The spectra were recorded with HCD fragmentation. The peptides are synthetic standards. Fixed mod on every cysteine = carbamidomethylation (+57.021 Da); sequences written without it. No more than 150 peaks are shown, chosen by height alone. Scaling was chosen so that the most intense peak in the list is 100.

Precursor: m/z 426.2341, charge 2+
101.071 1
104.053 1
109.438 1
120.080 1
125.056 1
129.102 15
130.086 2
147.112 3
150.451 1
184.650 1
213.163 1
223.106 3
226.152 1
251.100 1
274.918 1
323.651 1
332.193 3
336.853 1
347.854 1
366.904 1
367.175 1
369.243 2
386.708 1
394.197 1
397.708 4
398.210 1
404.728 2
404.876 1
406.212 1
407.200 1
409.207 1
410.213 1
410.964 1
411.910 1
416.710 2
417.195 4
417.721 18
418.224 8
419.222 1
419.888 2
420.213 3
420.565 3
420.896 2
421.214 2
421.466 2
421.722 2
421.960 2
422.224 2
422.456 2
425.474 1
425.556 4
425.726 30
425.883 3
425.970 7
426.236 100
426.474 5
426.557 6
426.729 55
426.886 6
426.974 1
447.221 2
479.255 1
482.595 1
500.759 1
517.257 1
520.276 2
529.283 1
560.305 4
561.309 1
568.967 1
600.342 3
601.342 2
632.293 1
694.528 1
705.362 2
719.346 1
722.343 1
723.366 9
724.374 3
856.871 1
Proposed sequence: KYIDGQK
Conf.: 98%
Formula: C38H62N10O12; Theoretical neutral mass: 850.4549 Da; Precursor mass error: -1.4 ppm; Intensity explained: 46%; Neutral mass: 850.454 Da
Labelled peaks:
147.112 y1
332.193 y3
447.221 y4
560.305 y5
723.366 y6
520.276 b4
705.362 b6
129.102 y1-H2O
130.086 y1-NH3
417.721 prec-NH3^2+
426.236 prec^2+
101.071 Q immonium
418.224 prec-NH3^2+ iso1
561.309 y5 iso1
724.374 y6 iso1